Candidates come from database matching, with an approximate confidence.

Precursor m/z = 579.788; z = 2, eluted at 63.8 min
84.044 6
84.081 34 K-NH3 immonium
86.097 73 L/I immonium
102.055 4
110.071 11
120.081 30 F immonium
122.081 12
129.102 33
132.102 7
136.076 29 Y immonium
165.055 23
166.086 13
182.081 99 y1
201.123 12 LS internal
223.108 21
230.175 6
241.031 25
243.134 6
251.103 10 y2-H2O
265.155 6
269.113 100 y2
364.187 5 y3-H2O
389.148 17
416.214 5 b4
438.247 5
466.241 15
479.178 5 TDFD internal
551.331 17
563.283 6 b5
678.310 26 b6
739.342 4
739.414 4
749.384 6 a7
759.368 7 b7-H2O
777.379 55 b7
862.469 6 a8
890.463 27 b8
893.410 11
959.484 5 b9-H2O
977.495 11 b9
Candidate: KATDFDVLSY
Reliability: 0.99
PTMs: none
Intensity explained: 69%
Backbone bonds with an ion: 6 of 9
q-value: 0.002
From protein: Phosphatidylinositol-3-phosphatase SAC1 (SACM1L, Q9NTJ5)
Position in protein: 91-100
Residues whose order the peaks leave open: K1-D4

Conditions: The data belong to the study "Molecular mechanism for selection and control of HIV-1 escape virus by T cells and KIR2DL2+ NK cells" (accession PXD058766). The study covers Homo sapiens and Human immunodeficiency virus 1. Recorded for this sample: strain: CD4.221-C*12:02; material: B lymphoblastoid cells; treatment: HIV-1 NL4-3 PolV472A infection; genotype: virus Pol V472A mutant; time: 3 days post infection; extract: HLA class I peptides (W6/32 immunoprecipitation); fraction: even fraction pool. Digestion: none; peptides measured without protease treatment. Spectra were acquired on Q Exactive HF.